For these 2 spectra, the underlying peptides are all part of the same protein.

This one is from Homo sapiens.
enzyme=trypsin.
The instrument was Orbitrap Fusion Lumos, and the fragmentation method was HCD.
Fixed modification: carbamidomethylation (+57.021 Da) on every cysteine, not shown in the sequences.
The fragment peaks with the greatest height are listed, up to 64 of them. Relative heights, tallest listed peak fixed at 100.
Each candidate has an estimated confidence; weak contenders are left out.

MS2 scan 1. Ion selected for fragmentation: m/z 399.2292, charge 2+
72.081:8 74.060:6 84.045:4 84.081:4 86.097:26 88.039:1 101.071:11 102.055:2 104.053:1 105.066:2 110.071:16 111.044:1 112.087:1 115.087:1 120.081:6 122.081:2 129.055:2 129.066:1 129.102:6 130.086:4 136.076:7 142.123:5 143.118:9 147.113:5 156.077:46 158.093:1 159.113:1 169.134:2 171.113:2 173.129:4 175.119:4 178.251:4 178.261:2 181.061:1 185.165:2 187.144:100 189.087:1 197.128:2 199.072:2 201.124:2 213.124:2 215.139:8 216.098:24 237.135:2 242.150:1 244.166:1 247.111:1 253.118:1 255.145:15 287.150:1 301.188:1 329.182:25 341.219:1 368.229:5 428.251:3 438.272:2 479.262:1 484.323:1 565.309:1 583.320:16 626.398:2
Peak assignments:
187.144,a2
156.077,y1
86.097,imm. L/I
329.182,internal ISQ
216.098,internal SQ
583.320,y5
110.071,imm. H
255.145,y2
101.071,imm. Q
72.081,imm. V
215.139,b2
74.060,a1
368.229,y3
84.045,imm. Q-17
173.129,internal IS-28
428.251,internal SQLV
197.128,b2-18
237.135,y2-18
201.124,internal IS
479.262,y4-17
242.150,internal QL
341.219,internal QLV
565.309,y5-18
Hits:
1. TISQLVH	fairly confident, 90%

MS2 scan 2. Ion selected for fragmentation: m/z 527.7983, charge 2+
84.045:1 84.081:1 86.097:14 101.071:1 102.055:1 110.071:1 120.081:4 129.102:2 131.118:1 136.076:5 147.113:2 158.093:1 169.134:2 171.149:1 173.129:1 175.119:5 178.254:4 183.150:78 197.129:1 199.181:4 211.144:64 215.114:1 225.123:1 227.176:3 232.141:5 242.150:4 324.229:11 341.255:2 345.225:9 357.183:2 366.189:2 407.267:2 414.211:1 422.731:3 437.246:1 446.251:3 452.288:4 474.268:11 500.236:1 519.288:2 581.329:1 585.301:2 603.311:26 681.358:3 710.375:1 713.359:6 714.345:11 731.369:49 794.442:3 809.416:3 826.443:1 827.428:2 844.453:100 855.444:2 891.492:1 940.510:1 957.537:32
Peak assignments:
844.453,y7
183.150,a2
211.144,b2
731.369,y6
957.537,y8
603.311,y5
86.097,imm. L/I
474.268,y4
324.229,b3
714.345,y6-17
345.225,y3
713.359,y6-18
232.141,y2
175.119,y1
452.288,b4
199.181,internal LL-28
242.150,internal LQ
422.731,y7^2+
227.176,internal LL
519.288,parent-17^2+
357.183,y6-18^2+
585.301,y5-18
827.428,y7-17
366.189,y6^2+
101.071,imm. Q
940.510,y8-17
581.329,b5
158.093,y1-17
84.045,imm. E-18
215.114,y2-17
710.375,b6
102.055,imm. E
500.236,internal LQEE
826.443,y7-18
Hits:
1. PLLQEELGR	confident, 99%

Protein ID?
Ribosomal RNA processing protein 1 homolog A (RRP1, P56182).

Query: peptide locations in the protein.
PLLQEELGR (69-77), TISQLVH (78-84).

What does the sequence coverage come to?
3% coverage, from 16 of 461 residues.